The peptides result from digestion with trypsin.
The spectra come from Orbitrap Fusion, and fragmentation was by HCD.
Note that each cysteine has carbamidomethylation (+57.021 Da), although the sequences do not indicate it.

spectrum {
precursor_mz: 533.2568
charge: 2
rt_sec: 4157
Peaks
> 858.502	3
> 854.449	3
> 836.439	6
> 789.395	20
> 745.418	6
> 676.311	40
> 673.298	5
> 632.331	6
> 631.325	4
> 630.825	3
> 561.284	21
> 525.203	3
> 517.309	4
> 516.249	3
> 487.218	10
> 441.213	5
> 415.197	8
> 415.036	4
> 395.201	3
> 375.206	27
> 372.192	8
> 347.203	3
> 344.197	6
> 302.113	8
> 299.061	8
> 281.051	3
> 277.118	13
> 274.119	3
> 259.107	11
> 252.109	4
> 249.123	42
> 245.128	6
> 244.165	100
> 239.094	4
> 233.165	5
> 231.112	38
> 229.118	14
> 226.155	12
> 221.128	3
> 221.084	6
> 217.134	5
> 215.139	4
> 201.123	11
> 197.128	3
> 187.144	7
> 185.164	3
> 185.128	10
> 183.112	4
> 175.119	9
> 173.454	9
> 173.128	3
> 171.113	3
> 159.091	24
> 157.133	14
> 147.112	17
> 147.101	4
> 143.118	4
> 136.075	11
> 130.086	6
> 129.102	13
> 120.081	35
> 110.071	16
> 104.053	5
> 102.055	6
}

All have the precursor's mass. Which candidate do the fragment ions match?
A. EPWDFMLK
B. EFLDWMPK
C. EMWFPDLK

Which one? B, EFLDWMPK. A count of matched b and y ions gives 1 for A, 8 for B and 1 for C.

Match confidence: very high
Annotation: 102.055: a1, 104.053: M immonium, 120.081: F immonium, 129.102: y1-H2O, 130.086: y1-NH3, 147.112: y1, 159.091: W immonium, 201.123: internal LD-CO, 226.155: y2-H2O, 229.118: internal LD, 244.165: y2, 249.123: a2, 259.107: b2-H2O, 274.119: internal DW-CO, 277.118: b2, 302.113: internal DW, 372.192: b3-H2O, 375.206: y3, 395.201: y6²⁺, 415.197: internal LDW, 487.218: b4-H2O, 561.284: y4, 673.298: b5-H2O, 676.311: y5, 789.395: y6